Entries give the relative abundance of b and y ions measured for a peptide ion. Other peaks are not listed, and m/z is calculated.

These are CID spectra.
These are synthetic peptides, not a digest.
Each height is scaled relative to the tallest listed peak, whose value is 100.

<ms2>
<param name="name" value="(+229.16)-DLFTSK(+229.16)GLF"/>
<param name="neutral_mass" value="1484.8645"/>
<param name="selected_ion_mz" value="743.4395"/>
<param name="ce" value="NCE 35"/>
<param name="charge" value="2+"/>
<mz_array>345.197 441.268 458.281 514.803 571.345 575.847 604.358 605.350 660.900 693.450 706.397 780.482 793.429 881.529 1028.598 1141.682</mz_array>
<intensity_array>36 1 23 4 3 31 52 25 100 15 15 21 5 35 37 32</intensity_array>
<annotation>"b1" "y6 2+" "b2" "y7 2+" "y8 2+" "b6 2+" "b7 2+" "b3" "b8 2+" "y4" "b4" "y5" "b5" "y6" "y7" "y8"</annotation>
</ms2>

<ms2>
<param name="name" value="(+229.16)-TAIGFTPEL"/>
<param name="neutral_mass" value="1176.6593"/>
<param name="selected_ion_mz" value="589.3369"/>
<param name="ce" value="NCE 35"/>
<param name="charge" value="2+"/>
<mz_array>358.197 402.255 459.245 515.339 572.361 606.313 663.335 719.429 776.419 820.477 1046.572</mz_array>
<intensity_array>75 3 38 10 8 1 4 41 2 100 3</intensity_array>
<annotation>"y3" "b2" "y4" "b3" "b4" "y5" "y6" "b5" "y7" "b6" "b8"</annotation>
</ms2>

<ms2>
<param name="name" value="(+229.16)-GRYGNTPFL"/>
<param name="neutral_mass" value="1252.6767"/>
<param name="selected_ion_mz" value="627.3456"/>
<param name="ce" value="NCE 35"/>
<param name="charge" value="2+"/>
<mz_array>279.170 376.223 389.214 439.738 443.293 477.271 488.264 561.798 591.314 606.356 663.378 777.421 811.398 878.468 967.500 1122.589</mz_array>
<intensity_array>11 30 12 25 7 5 26 100 5 47 4 9 4 21 4 4</intensity_array>
<annotation>"y2" "y3" "b5 2+" "b6 2+" "b2" "y4" "b7 2+" "b8 2+" "y5" "b3" "b4" "b5" "y7" "b6" "y8" "b8"</annotation>
</ms2>

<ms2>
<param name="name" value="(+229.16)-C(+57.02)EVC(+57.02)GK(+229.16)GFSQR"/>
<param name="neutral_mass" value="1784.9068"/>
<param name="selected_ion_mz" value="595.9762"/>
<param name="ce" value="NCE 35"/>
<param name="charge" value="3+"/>
<mz_array>175.119 269.143 303.178 390.210 476.282 504.793 519.243 537.278 584.808 618.312 625.325 634.343 698.859 742.376 778.343 806.405 835.364 1008.579 1168.609</mz_array>
<intensity_array>4 4 3 15 3 13 45 3 21 17 47 71 100 46 37 100 5 3 3</intensity_array>
<annotation>"y1" "y4 2+" "y2" "y3" "y6 2+" "y7 2+" "b2" "y4" "y8 2+" "b3" "b7 2+" "y9 2+" "b8 2+" "b9 2+" "b4" "b10 2+" "b5" "y7" "y8"</annotation>
</ms2>

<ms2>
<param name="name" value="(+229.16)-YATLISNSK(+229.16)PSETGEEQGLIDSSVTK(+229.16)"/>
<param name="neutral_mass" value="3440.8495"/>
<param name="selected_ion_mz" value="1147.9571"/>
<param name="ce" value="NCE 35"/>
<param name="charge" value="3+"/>
<mz_array>375.732 376.276 393.234 433.245 464.271 477.323 489.787 546.329 565.318 574.840 576.392 663.424 678.402 703.390 718.929 750.456 767.456 791.486 796.422 810.972 846.946 865.483 875.493 878.518 926.017 954.984 978.567 992.561 1003.510 1019.049 1079.593 1083.570 1091.651 1148.672 1176.110 1182.139 1225.655 1276.731 1282.676 1289.194 1326.192 1346.708 1382.734 1390.224 1405.774 1433.740 1436.851 1439.276 1489.800 1525.319 1533.904 1534.816 1591.838 1620.936 1692.885 1749.979 1821.928 1908.960</mz_array>
<intensity_array>4 35 31 3 22 45 5 1 41 1 9 13 52 2 81 87 3 64 8 11 6 36 51 24 19 14 34 20 26 88 33 70 25 5 31 17 55 19 37 13 100 58 39 13 25 11 60 27 11 30 11 5 16 7 15 6 4 5</intensity_array>
<annotation>"y5 2+" "y1" "b1" "y6 2+" "b2" "y2" "y7 2+" "y8 2+" "b3" "y9 2+" "y3" "y4" "b4" "y11 2+" "b9 2+" "y5" "b10 2+" "b5" "y13 2+" "b11 2+" "y14 2+" "y6" "b12 2+" "b6" "b13 2+" "y16 2+" "y7" "b7" "y17 2+" "b15 2+" "b8" "b16 2+" "y8" "y9" "b18 2+" "y18 2+" "y19 2+" "y10" "y20 2+" "b20 2+" "y21 2+" "b21 2+" "y22 2+" "b22 2+" "y11" "b23 2+" "b9" "y23 2+" "y24 2+" "y25 2+" "b10" "y12" "y13" "b11" "y14" "b12" "y15" "y16"</annotation>
</ms2>

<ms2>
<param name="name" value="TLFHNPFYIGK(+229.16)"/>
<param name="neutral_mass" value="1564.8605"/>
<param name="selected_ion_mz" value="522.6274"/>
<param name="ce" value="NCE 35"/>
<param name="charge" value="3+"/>
<mz_array>273.694 355.685 376.276 429.219 433.297 477.287 499.266 510.751 546.381 567.293 595.803 676.372 709.445 710.362 857.430 1020.494</mz_array>
<intensity_array>17 9 25 8 100 2 1 43 30 76 14 7 11 4 8 15</intensity_array>
<annotation>"y3 2+" "b6 2+" "y1" "b7 2+" "y2" "y6 2+" "b4" "b8 2+" "y3" "b9 2+" "b10 2+" "y9 2+" "y4" "b6" "b7" "b8"</annotation>
</ms2>

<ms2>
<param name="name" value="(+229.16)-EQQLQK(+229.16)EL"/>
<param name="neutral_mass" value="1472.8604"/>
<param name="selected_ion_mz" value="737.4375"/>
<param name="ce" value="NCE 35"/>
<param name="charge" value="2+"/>
<mz_array>359.213 487.271 494.305 558.335 607.369 615.330 618.402 671.890 728.414 746.461 856.473 859.545 987.604 1115.662</mz_array>
<intensity_array>15 10 1 1 46 20 25 100 60 8 16 15 11 15</intensity_array>
<annotation>"b1" "b2" "y6 2+" "y7 2+" "b6 2+" "b3" "y3" "b7 2+" "b4" "y4" "b5" "y5" "y6" "y7"</annotation>
</ms2>

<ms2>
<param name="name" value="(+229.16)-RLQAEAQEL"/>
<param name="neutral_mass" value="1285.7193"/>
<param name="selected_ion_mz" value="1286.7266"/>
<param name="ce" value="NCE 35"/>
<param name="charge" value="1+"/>
<mz_array>386.271 499.355 627.414 698.451 827.494 898.531 901.463 1026.589 1155.632</mz_array>
<intensity_array>4 5 9 11 81 15 1 23 100</intensity_array>
<annotation>"b1" "b2" "b3" "b4" "b5" "b6" "y8" "b7" "b8"</annotation>
</ms2>

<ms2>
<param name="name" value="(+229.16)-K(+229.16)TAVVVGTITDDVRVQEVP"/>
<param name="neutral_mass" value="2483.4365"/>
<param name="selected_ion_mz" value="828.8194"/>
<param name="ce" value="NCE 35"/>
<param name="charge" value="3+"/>
<mz_array>429.794 479.328 528.863 557.373 607.897 664.439 714.870 727.410 759.513 764.404 772.477 813.938 879.524 941.505 957.650 1007.109 1056.718 1071.138 1135.660 1157.580 1185.194</mz_array>
<intensity_array>15 23 23 15 31 31 38 23 15 8 69 15 23 8 23 31 15 23 85 23 100</intensity_array>
<annotation>"b4 2+" "b5 2+" "b6 2+" "b7 2+" "b8 2+" "b9 2+" "y13 2+" "y6" "b3" "y14 2+" "b11 2+" "y15 2+" "b13 2+" "y8" "b5" "b15 2+" "b6" "b16 2+" "b17 2+" "y10" "b18 2+"</annotation>
</ms2>

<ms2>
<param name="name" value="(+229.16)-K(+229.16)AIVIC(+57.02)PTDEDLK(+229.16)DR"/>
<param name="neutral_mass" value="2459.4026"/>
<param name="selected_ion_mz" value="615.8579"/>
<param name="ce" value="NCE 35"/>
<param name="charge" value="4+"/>
<mz_array>175.119 294.218 324.206 329.736 380.748 386.278 435.812 438.261 439.900 492.355 493.243 502.782 560.296 563.961 572.370 587.428 601.656 658.465 671.420 724.429 728.934 739.361 760.488 762.771 771.549 793.455 795.903 845.438 850.968 870.618 901.980 937.498 983.702 1143.732 1317.685</mz_array>
<intensity_array>3 6 1 15 47 34 30 17 1 25 2 71 3 1 28 5 2 3 5 5 32 10 2 100 4 6 16 23 30 6 4 4 6 7 2</intensity_array>
<annotation>"y1" "b1 2+" "y3 2+" "b2 2+" "y4 2+" "b3 2+" "b4 2+" "y5 2+" "y9 3+" "b5 2+" "y10 3+" "y6 2+" "y7 2+" "y12 3+" "b6 2+" "b1" "y13 3+" "b2" "b8 2+" "b13 3+" "b9 2+" "y10 2+" "y4" "b14 3+" "b3" "b10 2+" "y11 2+" "y12 2+" "b11 2+" "b4" "y13 2+" "y14 2+" "b5" "b6" "y9"</annotation>
</ms2>